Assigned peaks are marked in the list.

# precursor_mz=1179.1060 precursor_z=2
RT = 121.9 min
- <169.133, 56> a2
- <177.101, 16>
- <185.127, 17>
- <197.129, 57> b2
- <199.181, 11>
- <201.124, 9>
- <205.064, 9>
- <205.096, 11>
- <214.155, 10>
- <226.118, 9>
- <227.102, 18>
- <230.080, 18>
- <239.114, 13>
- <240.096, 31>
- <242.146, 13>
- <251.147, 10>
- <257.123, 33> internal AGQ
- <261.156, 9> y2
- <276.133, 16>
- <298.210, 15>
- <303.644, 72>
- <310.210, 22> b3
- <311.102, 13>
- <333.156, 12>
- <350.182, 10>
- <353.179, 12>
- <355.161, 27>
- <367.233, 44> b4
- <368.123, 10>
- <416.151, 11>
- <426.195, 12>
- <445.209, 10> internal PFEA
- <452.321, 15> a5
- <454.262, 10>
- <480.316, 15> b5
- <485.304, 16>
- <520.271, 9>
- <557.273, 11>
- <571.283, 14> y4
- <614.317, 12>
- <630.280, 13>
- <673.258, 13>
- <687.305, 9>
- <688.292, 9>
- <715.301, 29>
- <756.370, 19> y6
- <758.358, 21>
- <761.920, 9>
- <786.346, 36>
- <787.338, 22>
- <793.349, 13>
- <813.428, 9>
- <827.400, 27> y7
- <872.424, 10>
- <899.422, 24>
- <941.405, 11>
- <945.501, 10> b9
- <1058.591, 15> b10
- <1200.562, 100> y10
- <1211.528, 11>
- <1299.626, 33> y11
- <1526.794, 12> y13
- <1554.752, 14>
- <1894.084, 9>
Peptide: PVIGISTYNIVPFEAGQYFNK
Reliability: 99%
Formula: C112H165N25O31
Theoretical neutral mass: 2356.2103 Da
Intensity explained: 40%
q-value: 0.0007
Protein: Cytochrome c oxidase assembly protein COX11, mitochondrial (COX11, Q9Y6N1)
Protein positions: 194-214
Organism: Homo sapiens
Neutral mass: 2356.197 Da
Order taken from the database: P1-V2, S6-Y8, P12-E14, G16-Q17, Y18-F19, N20-K21

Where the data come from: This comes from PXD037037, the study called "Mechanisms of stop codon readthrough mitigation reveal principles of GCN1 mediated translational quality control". The study's record names Caenorhabditis elegans and Homo sapiens. Proteolysis was carried out with trypsin. Acquisition: HCD on Q Exactive HF.